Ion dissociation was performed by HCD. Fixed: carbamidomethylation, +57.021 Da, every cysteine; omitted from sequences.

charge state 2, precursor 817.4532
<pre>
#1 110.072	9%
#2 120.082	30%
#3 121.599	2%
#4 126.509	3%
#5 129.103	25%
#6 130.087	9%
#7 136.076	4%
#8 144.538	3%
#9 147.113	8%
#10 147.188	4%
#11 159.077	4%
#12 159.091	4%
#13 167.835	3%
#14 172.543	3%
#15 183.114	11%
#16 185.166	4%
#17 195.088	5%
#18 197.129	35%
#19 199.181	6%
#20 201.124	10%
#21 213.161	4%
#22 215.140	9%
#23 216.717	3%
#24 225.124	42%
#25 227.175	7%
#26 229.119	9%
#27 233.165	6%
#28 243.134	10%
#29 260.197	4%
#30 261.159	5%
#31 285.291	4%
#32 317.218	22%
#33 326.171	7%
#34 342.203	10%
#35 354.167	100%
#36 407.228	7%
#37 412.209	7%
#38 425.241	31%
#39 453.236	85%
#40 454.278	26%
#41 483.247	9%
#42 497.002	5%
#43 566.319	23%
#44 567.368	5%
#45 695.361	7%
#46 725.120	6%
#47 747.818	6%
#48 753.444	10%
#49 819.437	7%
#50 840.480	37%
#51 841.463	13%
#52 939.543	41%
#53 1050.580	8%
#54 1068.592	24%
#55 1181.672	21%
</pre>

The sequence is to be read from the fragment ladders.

Precursor m/z = 817.4532, charge = 2+, neutral mass = 1632.892 Da.

Here is the y series, read from the C-terminus and starting from water plus a proton (19.018):
y1 147.113: +128.095 = K
y2 260.197: +113.084 = L/I
y3 317.218: +57.021 = G
y4 454.278: +137.060 = H
y5 567.368: +113.090 = L/I
y6 753.444: +186.076 = W
y7 840.480: +87.036 = S
y8 939.543: +99.063 = V
y9 1068.592: +129.049 = E
y10 1181.672: +113.080 = L/I
Step from the last y ion to MH+: 452.23 = an unresolved gap

b ladder, starting at 1.007 for a proton, read from the N-terminus:
b(n) 225.124: +224.117 = an unresolved gap
b(n) 354.167: +129.043 = E
b(n) 453.236: +99.069 = V
b(n) 566.319: +113.083 = L/I
b(n) 695.361: +129.042 = E

Putting the steps together: (224.117 Da)EVLEVSWLHGLK. This is not a full sequence. L = Leu or Ile.

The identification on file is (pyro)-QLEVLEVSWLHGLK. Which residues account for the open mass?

(pyro)-QL accounts for the 224.117 gap (calc. 224.116).
Whole peptide: calculated 1632.888 Da, measured 1632.892.

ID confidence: 0.99
Fragment ions:
147.11,y1
260.20,y2
317.22,y3
454.28,y4
567.37,y5
753.44,y6
840.48,y7
939.54,y8
1068.59,y9
1181.67,y10
225.12,b2
354.17,b3
453.24,b4
566.32,b5
695.36,b6
129.10,y1-H2O
130.09,y1-NH3
1050.58,y9-H2O
197.13,a2
326.17,a3
425.24,a4
185.17,internal VL-CO
195.09,internal HG
201.12,internal EV-CO
213.16,internal VL
215.14,internal LE-CO
229.12,internal EV
243.13,internal LE
342.20,internal LEV
110.07,imm H
159.09,imm W